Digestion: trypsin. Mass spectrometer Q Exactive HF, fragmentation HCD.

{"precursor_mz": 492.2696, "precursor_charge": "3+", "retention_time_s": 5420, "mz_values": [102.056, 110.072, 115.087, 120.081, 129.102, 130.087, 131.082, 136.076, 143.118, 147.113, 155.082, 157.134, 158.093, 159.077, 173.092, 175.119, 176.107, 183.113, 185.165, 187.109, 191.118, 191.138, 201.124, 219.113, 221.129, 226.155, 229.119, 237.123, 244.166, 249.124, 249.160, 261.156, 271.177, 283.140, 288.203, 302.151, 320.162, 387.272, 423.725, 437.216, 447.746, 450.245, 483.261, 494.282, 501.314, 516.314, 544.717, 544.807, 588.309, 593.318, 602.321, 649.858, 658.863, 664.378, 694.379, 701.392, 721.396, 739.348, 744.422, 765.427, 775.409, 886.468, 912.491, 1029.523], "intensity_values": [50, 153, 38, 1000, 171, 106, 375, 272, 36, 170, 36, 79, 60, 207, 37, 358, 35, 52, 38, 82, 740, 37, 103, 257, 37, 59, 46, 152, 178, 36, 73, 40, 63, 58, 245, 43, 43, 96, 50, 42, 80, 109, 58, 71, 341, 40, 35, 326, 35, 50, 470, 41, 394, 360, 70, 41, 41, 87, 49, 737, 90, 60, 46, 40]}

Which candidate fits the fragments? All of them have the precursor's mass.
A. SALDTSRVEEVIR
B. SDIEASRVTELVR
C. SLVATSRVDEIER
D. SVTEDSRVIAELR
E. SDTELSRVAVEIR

Answer: A

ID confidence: almost certain
Explained peaks: 175.119 y1 | 288.203 y2 | 387.272 y3 | 516.314 y4 | 744.422 y6 | 494.282 y8++ | 544.807 y9++ | 602.321 y10++ | 658.863 y11++ | 694.379 y12++ | 159.077 b2 | 158.093 y1-NH3 | 271.177 y2-NH3 | 593.318 y10-H2O++ | 649.858 y11-H2O++ | 131.082 a2 | 244.166 a3 | 102.056 E immonium